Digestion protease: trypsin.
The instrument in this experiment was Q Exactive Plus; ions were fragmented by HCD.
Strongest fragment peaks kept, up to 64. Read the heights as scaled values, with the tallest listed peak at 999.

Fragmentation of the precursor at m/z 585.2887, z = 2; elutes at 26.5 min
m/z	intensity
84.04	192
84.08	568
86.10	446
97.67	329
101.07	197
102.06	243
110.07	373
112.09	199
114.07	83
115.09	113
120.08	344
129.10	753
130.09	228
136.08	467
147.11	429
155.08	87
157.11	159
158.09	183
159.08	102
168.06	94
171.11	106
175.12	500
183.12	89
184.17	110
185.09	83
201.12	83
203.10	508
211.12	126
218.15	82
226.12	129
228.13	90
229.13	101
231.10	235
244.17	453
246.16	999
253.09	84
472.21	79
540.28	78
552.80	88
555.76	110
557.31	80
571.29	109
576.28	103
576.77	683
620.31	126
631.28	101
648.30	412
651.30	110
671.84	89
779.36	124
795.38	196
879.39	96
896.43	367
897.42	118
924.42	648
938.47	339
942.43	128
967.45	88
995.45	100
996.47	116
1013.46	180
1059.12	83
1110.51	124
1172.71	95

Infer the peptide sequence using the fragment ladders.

The precursor has m/z 585.2887 and charge 2+, which gives a neutral mass of 1168.563 Da.

The y-ion series, read from the C-terminus, with a start of 19.018 (water plus a proton):
y1 175.12: +156.10 = R
y2 246.16: +71.04 = A
y(n) 651.30: +405.14 = a stretch of undetermined residues
y(n) 779.36: +128.06 = Q
y(n) 942.43: +163.07 = Y
y(n) 1013.46: +71.03 = A
Intact peptide (MH+) less the final y ion: 156.11 = R

The b series goes from the N-terminus, and its starting value is a proton (1.007):
b(n) 648.30: +647.29 = a stretch of undetermined residues
b(n) 795.38: +147.08 = F
b(n) 924.42: +129.04 = perhaps E
b(n) 995.45: +71.03 = A
Subtract the last b ion from the whole peptide (MH+, less water): 156.11 = R

Given the precursor mass, the b ion at 648.30 and the y ion at 651.30 break bonds that are 129.02 apart: E

Putting the steps together: RAYQEF[129.04]AR. This is not a full sequence.

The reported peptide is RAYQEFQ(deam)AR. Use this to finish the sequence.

129.04 Da is Q(deam), whose residues add up to 129.043.
Peptide mass: 1168.563 Da (calculated).

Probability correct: 99%
Assigned peaks:
ion	m/z
y1	175.12
y2	246.16
y5	651.30
y6	779.36
y7	942.43
y8	1013.46
b5	648.30
b6	795.38
b7	924.42
b8	995.45
y1-H2O	157.11
y1-NH3	158.09
y2-NH3	229.13
b2-NH3	211.12
b5-NH3	631.28
a5	620.31
parent-H2O++	576.28
parent-NH3++	576.77
immonium E-H2O	84.04
immonium Q	101.07
immonium E	102.06
immonium R-NH3	112.09
immonium F	120.08
immonium Y	136.08